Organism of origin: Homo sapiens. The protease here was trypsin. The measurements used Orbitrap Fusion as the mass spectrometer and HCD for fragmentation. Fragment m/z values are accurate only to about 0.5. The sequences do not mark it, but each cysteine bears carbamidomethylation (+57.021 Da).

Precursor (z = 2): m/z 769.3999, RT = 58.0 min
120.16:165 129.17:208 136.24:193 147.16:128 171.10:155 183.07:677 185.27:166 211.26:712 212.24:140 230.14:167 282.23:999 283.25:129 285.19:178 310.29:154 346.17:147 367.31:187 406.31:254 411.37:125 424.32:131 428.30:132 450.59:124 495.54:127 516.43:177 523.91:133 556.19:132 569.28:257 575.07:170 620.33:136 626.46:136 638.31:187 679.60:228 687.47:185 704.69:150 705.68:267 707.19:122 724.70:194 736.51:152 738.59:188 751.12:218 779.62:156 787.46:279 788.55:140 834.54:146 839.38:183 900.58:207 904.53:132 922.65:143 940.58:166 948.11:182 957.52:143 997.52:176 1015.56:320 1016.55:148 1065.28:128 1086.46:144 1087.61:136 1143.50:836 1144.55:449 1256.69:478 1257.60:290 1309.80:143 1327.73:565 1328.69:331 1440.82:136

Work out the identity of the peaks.
ion	m/z
y1	147.16
y4	406.31
y5	569.28
y7	787.46
y8	900.58
y9	1015.56
y10	1086.46
y11	1143.50
y12	1256.69
y13	1327.73
y14	1440.82
b2	211.26
b3	282.23
b7	638.31
y1-18	129.17
y9-18	997.52
a2	183.07
a4	367.31
a5	424.32
immonium Y	136.24
y7 M+1	788.55
y9 M+1	1016.55
y11 M+1	1144.55
y12 M+1	1257.60
y13 M+1	1328.69

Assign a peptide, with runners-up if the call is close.
PLALGADISMYSATK
Chance of being right: 99%